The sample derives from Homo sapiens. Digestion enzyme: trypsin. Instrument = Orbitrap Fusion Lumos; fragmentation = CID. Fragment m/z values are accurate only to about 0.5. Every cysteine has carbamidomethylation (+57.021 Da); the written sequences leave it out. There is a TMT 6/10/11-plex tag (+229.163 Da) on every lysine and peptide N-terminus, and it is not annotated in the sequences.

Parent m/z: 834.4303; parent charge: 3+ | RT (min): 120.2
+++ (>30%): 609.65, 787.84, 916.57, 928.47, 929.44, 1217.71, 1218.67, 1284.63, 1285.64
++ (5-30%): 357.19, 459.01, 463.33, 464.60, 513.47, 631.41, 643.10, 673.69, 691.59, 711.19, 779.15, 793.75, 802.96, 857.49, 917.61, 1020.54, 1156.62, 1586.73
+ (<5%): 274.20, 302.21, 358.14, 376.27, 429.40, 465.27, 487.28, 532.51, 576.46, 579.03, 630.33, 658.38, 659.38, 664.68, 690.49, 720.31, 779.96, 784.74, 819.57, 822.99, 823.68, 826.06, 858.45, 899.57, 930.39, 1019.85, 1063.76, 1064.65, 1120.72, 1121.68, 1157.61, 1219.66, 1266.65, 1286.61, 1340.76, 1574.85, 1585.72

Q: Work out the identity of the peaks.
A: 376.27 [y(1)], 463.33 [y(2)], 576.46 [y(3)], 690.49 [y(4)], 819.57 [y(5)], 916.57 [y(6)], 459.01 [y(6)++], 532.51 [y(7)++], 1120.72 [y(8)], 1217.71 [y(9)], 609.65 [y(9)++], 673.69 [y(10)++], 787.84 [y(12)++], 822.99 [y(13)++], 487.28 [b(3)], 631.41 [b(5)], 857.49 [b(7)], 928.47 [b(8)], 1156.62 [b(10)], 579.03 [b(10)++], 1284.63 [b(11)], 643.10 [b(11)++], 691.59 [b(12)++], 1585.72 [b(14)], 793.75 [b(14)++], 899.57 [y(6)-NH3], 1266.65 [b(11)-H2O], 858.45 [b(7) M+1], 917.61 [y(6) M+1], 929.44 [b(8) M+1], 1157.61 [b(10) M+1], 1285.64 [b(11) M+1]

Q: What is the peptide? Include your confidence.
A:
- DAASGPEAPMQPGFPENLSK, probability 99%

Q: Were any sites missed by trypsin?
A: No missed cleavages.

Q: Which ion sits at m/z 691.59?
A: The signal at m/z 691.59 is annotated b(12)++: the first 12 residues (DAASGPEAPMQP), charge 2+.

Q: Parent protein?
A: 2-aminoethanethiol dioxygenase (ADO, Q96SZ5), residues 34 to 53.

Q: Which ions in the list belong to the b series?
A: b3, b5, b7, b8, b10, b11, b12 and b14.